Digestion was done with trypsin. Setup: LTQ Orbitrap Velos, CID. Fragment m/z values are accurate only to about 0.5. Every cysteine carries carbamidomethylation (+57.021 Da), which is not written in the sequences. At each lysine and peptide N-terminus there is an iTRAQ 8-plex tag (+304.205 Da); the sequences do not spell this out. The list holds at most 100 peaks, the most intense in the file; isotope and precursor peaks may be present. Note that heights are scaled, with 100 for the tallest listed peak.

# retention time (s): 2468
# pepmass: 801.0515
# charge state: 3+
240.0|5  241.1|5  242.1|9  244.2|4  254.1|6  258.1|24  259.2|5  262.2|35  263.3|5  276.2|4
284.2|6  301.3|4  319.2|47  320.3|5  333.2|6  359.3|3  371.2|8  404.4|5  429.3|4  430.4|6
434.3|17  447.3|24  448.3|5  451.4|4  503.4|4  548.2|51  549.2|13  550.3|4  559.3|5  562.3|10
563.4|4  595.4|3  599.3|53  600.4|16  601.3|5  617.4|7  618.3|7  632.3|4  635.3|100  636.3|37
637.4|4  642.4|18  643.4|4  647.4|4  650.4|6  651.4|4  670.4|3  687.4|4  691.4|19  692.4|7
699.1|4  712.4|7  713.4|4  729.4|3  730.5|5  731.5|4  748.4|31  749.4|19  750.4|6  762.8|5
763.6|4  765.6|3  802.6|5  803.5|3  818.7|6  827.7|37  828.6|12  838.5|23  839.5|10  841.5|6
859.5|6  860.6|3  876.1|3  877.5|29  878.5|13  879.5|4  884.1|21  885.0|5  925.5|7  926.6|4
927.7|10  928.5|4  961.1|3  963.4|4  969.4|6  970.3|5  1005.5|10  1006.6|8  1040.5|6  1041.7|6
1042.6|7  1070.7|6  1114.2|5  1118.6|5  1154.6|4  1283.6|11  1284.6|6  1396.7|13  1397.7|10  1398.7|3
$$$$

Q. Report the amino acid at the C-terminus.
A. R (arginine).

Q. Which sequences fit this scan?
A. EQEFSDNELQELSTQGSR (99%)

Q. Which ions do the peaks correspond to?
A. 244.2 [y2-H2O+] | 262.2 [y2+] | 301.3 [y3-H2O+] | 319.2 [y3+] | 434.3 [b1+] | 447.3 [y4+] | 448.3 [y4+ iso1] | 503.4 [y9++] | 548.2 [y5+] | 549.2 [y5+ iso1] | 562.3 [b2+] | 563.4 [b2+ iso1] | 617.4 [y6-H2O+] | 635.3 [y6+] | 636.3 [y6+ iso1] | 642.4 [b8++] | 691.4 [b3+] | 692.4 [b3+ iso1] | 748.4 [y7+] | 749.4 [y7+ iso1] | 827.7 [b11++] | 838.5 [b4+] | 839.5 [b4+ iso1] | 859.5 [y8-H2O+] | 860.6 [y8-H2O+ iso1] | 877.5 [y8+] | 878.5 [y8+ iso1] | 884.1 [b12++] | 925.5 [b5+] | 926.6 [b5+ iso1] | 927.7 [b13++] | 1005.5 [y9+] | 1040.5 [b6+] | 1118.6 [y10+] | 1154.6 [b7+] | 1283.6 [b8+] | 1284.6 [b8+ iso1] | 1396.7 [b9+] | 1397.7 [b9+ iso1]

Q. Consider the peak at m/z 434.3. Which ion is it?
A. The peak at m/z 434.3 is the ion b1+, which here means the first residue (E), charge 1+.

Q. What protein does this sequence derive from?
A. Clusterin (Clu, P05371, Rattus norvegicus), residues 22 to 39.